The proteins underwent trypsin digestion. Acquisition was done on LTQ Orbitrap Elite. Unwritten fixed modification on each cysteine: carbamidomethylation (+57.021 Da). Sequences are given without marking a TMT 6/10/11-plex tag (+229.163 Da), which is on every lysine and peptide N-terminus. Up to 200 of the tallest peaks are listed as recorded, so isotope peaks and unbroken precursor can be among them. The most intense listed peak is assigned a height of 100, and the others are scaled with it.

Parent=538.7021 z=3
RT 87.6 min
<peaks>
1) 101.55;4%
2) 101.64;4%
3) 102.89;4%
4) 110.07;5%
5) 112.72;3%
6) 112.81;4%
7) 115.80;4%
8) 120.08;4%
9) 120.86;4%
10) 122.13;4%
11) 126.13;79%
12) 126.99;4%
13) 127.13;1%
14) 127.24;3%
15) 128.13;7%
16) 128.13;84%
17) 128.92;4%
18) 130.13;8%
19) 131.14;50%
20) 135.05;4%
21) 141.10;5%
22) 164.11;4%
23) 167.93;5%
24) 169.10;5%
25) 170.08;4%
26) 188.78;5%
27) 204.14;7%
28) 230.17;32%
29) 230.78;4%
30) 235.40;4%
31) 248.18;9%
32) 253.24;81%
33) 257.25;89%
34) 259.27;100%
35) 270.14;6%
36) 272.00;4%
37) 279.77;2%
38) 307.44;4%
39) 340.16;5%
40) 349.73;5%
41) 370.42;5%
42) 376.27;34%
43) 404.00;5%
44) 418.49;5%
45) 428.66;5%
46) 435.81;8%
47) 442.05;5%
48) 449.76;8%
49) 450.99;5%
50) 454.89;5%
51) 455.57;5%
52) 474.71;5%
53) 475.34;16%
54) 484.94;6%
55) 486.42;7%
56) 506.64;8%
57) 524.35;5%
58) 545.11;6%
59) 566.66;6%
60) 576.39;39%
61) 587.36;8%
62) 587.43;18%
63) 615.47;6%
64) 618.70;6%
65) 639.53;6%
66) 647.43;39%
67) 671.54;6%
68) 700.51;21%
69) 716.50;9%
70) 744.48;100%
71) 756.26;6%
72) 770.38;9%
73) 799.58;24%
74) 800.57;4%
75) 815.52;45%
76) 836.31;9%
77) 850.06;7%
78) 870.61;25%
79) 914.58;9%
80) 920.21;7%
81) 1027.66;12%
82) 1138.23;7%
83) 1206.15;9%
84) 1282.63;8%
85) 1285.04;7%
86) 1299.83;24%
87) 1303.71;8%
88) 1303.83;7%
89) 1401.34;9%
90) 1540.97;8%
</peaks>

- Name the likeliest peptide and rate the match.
  KLVAPATVK - 99%

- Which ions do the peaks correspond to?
  376.27: y1
475.34: y2
576.39: y3
647.43: y4
744.48: y5
815.52: y6
914.58: y7
1027.66: y8
587.43: b1
700.51: b2
799.58: b3
870.61: b4
435.81: b4 2+
270.14: PAT internal
230.17: cleaved tag
126.13: reporter ion
127.13: reporter ion
128.13: reporter ion
128.13: reporter ion
130.13: reporter ion
131.14: reporter ion
800.57: b3 isotope

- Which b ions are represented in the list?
  b1, b2, b3 and b4.

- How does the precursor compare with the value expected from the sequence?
  Compared with the calculated m/z (538.7022), the error amounts to -0.2 ppm.

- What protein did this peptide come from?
  Mitochondria-eating protein C-terminal domain-containing protein (MGAL_10B076470, A0A8B6D420), residues 14 to 22.